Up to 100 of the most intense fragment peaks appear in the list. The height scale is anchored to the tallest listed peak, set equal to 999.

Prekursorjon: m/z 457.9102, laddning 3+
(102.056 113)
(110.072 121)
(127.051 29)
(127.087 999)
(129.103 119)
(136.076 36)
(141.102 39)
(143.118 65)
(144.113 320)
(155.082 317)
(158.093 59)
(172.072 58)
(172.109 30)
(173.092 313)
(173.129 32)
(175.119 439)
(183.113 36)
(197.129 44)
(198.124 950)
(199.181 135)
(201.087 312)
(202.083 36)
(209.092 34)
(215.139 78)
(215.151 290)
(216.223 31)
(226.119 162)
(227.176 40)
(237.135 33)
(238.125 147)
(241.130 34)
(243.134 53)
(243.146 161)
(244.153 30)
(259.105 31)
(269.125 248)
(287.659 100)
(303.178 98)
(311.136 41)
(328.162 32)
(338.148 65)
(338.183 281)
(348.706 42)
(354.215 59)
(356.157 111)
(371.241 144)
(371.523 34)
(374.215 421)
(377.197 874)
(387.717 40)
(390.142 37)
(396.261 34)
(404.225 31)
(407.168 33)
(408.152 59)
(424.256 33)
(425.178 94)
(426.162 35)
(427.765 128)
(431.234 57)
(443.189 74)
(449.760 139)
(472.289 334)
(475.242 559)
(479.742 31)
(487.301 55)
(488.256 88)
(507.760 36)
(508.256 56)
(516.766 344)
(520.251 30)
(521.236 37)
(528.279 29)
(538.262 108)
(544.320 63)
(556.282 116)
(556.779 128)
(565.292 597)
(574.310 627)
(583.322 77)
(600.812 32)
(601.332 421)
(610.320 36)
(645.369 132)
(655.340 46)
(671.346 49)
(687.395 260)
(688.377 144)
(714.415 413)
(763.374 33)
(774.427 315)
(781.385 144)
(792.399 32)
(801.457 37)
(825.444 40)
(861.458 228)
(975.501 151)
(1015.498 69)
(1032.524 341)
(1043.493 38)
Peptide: K[Carbamyl]APGNSSIVHYR (confidence 0.85); or other (confidence 0.15)
Precursor mass error: +2.4 ppm | Backbone bonds with an ion: 11 of 11 | Protein match: Large ribosomal subunit protein eL34 (rpl34e, Q6LZK0) | Residues: 17-28 | Protein's organism: Methanococcus maripaludis | Precursor neutral mass: 1370.709 Da
Assigned peaks: 127.087 is internal-PG-CO, 377.197 is y10+++, 574.310 is y4+, 565.292 is y10++, 475.242 is y3+, 175.119 is y1+, 516.766 is y9++, 1032.524 is y9+, 144.113 is a1+, 155.082 is internal-PG, 774.427 is y6+, 215.151 is a2+, 338.183 is y2+, 687.395 is y5+, 269.125 is internal-PGN, 861.458 is y7+, 226.119 is b2-NH3+, 243.146 is b2+, 975.501 is y8+, 238.125 is y3++, 781.385 is b8-NH3+, 556.779 is y10-NH3++, 110.072 is imm H, 556.282 is y10-H2O++, 356.157 is internal-PGNS, 287.659 is y4++, 488.256 is y8++, 443.189 is internal-PGNSS, 1015.498 is y9-NH3+, 158.093 is y1-NH3+, 172.072 is internal-GN, 431.234 is y7++, 508.256 is y9-NH3++, 387.717 is y6++, 507.760 is y9-H2O++, 202.083 is internal-NS, 136.076 is imm Y, 237.135 is internal-VH, 600.812 is y11++, 479.742 is y8-NH3++, 259.105 is internal-GNS

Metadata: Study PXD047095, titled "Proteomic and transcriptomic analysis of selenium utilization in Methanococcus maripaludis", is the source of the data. Origin (species): Methanococcus maripaludis. The sample: strain: JJ (DSM 2067); genome: CP026606; material: cells; medium: McSe medium. For digestion, trypsin was used. Run on Q Exactive, fragmented with HCD.